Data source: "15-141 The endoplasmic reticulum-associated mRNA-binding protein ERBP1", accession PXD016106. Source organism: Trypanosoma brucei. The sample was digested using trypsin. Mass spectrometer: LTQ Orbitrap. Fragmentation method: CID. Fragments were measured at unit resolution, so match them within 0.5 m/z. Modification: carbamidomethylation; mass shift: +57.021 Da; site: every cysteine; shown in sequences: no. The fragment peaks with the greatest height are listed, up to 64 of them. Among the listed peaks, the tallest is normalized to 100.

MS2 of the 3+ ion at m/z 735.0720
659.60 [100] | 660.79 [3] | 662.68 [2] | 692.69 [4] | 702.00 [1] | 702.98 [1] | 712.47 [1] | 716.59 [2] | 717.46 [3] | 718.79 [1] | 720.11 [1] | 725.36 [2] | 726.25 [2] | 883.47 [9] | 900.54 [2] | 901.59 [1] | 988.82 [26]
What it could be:
1) AGVPNPQNVVITLPFHSSLGR (60%)
Explained peaks: 988.82 [y18^2+]; 659.60 [y18^3+]; 883.47 [y8-NH3 or y16^2+]